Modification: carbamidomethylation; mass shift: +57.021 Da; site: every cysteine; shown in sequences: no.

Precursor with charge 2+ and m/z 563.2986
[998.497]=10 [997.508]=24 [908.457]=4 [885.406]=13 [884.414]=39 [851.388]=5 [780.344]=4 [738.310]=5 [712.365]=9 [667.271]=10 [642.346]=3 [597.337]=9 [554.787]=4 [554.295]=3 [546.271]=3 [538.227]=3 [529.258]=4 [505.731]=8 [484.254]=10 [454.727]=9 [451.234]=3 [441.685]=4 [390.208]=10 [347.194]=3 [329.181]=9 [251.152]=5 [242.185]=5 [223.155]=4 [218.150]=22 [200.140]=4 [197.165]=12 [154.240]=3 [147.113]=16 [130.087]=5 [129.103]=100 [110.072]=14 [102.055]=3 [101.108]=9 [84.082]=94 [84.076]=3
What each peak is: 84.082 imm(K-17), 101.108 a1, 102.055 imm(E), 110.072 imm(H), 129.103 y1-18, 130.087 y1-17, 147.113 y1, 200.140 y2-18, 218.150 y2, 223.155 internal LH-28, 242.185 b2, 251.152 internal LH, 329.181 y3-18, 347.194 y3, 390.208 b7^2+, 451.234 internal LHEA, 454.727 b8^2+, 484.254 y4, 529.258 b5, 554.295 p-18^2+, 554.787 p-17^2+, 597.337 y5, 642.346 b6, 712.365 y6, 884.414 y8, 908.457 b8, 997.508 y9
Best candidate: KLGDDLHEAK, almost certain
Modifications: none
Chemical formula: C48H80N14O17
Explained intensity: 84%
Protein match: Paramyosin, long form (Prm, P35415)
Protein's organism: Drosophila melanogaster
Neutral mass: 1124.583 Da
Order taken from the database: G3-D4

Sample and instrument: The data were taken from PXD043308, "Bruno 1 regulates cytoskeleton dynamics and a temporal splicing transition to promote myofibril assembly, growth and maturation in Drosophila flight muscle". Sample from Drosophila melanogaster. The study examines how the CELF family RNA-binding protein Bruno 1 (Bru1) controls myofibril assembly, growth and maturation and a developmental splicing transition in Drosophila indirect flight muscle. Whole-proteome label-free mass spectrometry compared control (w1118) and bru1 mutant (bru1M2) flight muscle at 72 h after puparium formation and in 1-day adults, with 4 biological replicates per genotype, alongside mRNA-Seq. The sample: material: flight muscle. Protein digestion was performed with trypsin. Mass spectrometer Q Exactive HF, fragmentation HCD.